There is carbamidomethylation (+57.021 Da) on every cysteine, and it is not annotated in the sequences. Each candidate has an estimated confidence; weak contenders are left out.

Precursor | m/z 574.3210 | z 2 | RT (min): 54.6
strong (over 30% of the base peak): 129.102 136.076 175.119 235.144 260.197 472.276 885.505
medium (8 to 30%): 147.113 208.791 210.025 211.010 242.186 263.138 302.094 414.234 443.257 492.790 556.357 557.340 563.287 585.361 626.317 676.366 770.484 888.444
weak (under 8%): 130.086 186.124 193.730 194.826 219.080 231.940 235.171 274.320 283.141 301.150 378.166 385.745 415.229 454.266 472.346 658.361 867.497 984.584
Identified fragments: y1 147.11 | y2 260.20 | y4 472.28 | y5 585.36 | y7 770.48 | y7^2 385.75 | y8 885.51 | y8^2 443.26 | y9 984.58 | y9^2 492.79 | b2 263.14 | b3 378.17 | b5 563.29 | b6 676.37 | b8 888.44 | y1-H2O 129.10 | y1-NH3 130.09 | y2-H2O 242.19 | y4-H2O 454.27 | y8-H2O 867.50 | b6-H2O 658.36 | a2 235.14 | int. GK 186.12 | int. DGK 301.15 | int. DGKI 414.23 | immonium Y 136.08
Top hit: YVDGKIPDLK [0.99]
Modifications: none
Molecular formula: C53H86N12O16
Precursor error: -0.9 ppm
Share of listed intensity explained: 77%
Bond coverage: 7 of 9
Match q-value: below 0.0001
Protein: Methionine--tRNA ligase (metG, A0A3Q8C8S7)
Residues: 379-388
Species: Liquorilactobacillus hordei
Neutral mass: 1146.627 Da
Order taken from the database: G4-K5, P7-D8

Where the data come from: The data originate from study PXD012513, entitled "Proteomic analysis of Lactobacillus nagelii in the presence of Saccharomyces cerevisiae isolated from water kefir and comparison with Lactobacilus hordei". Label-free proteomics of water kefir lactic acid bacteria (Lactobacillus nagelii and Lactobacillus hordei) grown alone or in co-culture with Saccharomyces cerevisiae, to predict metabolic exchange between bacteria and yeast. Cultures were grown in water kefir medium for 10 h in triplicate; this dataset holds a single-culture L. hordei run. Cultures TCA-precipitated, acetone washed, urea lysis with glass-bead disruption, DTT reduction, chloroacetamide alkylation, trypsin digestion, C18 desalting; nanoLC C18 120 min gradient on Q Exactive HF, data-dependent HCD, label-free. Digested with trypsin. Precursors were fragmented using HCD; instrument: Q Exactive HF.